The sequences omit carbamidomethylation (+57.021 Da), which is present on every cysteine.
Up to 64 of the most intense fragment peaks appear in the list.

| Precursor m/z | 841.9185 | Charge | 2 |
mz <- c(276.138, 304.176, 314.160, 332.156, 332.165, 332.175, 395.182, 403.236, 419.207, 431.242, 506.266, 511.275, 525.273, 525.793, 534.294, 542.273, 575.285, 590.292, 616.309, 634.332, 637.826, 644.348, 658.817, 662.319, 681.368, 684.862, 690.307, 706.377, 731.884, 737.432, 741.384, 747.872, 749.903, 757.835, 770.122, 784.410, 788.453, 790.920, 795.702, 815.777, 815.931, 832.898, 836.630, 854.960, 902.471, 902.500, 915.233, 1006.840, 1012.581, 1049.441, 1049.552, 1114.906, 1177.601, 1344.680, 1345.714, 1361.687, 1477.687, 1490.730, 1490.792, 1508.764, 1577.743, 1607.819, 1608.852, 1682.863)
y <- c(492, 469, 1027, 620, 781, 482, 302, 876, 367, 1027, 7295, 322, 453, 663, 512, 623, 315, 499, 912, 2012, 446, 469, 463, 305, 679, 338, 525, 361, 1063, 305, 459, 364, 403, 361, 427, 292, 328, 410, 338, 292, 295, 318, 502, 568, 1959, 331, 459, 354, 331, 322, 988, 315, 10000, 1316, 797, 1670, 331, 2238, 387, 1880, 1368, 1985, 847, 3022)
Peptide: FRCPEVLFQPSFVG, 99%
PTMs: only the fixed ones
Error: -3.7 ppm
Explained intensity: 63%
Precursor neutral mass: 1681.822 Da
Termini: one end was not made by the enzyme
Order taken from the database: F1-R2, C3-E5, V6-L7
Labelled peaks:
  276.138 internal FQ
  304.176 b2
  332.165 internal PSF
  506.266 y5
  525.273 b8++
  616.309 y6-H2O
  634.332 y6
  637.826 b10++
  662.319 a5
  690.307 b5
  902.471 b7
  1049.552 b8
  1177.601 b9
  1344.680 b11-NH3
  1361.687 b11
  1490.730 b12-H2O
  1508.764 b12
  1607.819 b13
  1682.863 p

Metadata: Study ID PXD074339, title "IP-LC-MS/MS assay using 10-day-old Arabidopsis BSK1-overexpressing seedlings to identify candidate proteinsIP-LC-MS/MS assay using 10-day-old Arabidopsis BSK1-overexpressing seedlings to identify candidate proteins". Sample: Arabidopsis thaliana. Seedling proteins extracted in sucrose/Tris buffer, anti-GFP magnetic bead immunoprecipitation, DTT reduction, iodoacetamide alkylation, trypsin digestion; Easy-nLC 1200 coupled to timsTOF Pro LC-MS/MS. Recorded for this sample: material: seedlings; time: 10 days; extract: anti-GFP immunoprecipitation. Proteolytic enzyme: trypsin. Note that the data were acquired on timsTOF Pro with CID fragmentation.